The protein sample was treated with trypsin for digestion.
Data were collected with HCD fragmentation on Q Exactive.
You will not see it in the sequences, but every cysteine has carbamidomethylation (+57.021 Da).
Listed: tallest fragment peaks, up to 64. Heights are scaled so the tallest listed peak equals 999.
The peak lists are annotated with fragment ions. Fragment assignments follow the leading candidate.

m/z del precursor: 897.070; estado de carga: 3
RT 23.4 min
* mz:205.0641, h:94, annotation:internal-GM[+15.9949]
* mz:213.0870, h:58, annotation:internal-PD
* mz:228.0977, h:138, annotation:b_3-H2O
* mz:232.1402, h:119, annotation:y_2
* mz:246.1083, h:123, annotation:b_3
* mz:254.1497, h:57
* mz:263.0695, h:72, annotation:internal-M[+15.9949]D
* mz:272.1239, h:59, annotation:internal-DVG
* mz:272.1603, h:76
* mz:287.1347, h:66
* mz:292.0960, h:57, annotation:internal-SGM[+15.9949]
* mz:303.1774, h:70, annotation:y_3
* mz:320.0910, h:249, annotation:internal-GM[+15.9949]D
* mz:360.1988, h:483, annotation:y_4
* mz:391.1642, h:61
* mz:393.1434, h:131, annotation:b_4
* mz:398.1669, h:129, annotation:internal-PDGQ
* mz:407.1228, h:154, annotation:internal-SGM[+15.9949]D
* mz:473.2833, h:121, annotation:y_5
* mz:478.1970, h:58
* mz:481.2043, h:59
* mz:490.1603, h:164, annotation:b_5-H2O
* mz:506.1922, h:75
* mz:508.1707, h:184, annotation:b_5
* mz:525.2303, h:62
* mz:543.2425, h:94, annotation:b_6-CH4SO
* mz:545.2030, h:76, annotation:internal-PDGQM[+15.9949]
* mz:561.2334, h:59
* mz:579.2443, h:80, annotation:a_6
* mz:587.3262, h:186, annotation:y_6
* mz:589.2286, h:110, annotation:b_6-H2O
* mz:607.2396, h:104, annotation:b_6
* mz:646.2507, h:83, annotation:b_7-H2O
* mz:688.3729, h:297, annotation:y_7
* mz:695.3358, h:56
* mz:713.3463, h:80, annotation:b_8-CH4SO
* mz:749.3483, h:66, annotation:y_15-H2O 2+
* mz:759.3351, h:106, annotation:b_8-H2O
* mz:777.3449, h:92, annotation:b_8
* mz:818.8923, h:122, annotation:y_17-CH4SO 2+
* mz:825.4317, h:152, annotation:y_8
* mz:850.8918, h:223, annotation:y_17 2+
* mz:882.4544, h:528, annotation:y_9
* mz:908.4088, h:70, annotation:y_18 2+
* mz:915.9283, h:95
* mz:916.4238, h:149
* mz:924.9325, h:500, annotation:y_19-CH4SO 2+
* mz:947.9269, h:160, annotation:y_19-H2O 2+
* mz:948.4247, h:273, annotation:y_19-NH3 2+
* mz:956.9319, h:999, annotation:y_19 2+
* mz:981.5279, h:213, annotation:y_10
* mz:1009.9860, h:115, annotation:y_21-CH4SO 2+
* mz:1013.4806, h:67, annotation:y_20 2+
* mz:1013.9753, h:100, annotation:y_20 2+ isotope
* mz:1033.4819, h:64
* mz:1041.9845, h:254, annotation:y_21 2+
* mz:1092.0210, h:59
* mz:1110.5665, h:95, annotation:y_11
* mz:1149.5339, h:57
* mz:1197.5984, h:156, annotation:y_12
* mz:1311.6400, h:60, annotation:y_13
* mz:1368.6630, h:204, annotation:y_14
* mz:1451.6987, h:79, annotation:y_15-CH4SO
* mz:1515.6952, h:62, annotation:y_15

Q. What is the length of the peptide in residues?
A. The peptide has 27 residues.

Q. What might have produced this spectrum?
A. TSGM[+15.9949]DVGLPDGQM[+15.9949]GNSEVGHTNIGAGR [0.99]

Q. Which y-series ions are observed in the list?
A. y2, y3, y4, y5, y6, y7, y8, y9, y10, y11, y12, y13, y14, y15, y17, y18, y19, y20 and y21.

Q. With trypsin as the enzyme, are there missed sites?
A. No, none.